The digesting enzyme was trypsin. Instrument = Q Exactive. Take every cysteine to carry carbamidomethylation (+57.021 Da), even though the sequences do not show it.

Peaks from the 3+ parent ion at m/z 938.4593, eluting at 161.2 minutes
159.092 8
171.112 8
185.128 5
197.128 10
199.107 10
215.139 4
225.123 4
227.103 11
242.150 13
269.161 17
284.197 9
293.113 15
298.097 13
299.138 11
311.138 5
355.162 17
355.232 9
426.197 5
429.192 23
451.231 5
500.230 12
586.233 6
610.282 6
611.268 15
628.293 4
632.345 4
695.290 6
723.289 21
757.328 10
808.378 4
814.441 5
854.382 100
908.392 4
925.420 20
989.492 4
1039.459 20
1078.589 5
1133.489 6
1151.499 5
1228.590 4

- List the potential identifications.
  LGLALNYSVFYYEIQNAPEQACHL
How sure: 99%

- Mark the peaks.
  269.161,y2
429.192,y3
500.230,y4
628.293,y5
757.328,y6
854.382,y7
925.420,y8
1039.459,y9
171.112,b2
284.197,b3
355.232,b4
1078.589,b10
611.268,y5-NH3
908.392,y8-NH3
814.441,b8-H2O
185.128,LA internal
199.107,PE-CO internal
227.103,PE internal
242.150,IQ internal
293.113,YE internal
298.097,CH internal
311.138,FY internal
355.162,PEQ internal
426.197,APEQ internal
586.233,PEQAC internal
723.289,PEQACH internal

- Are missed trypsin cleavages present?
  None present.

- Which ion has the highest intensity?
  The peak at m/z 854.382 comes from y7, that is, the last 7 residues (PEQACHL), charge 1+.

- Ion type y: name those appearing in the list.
  y2, y3, y4, y5, y6, y7, y8 and y9.

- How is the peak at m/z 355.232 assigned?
  For m/z 355.232, the assignment is b4: the first 4 residues (LGLA), charge 1+.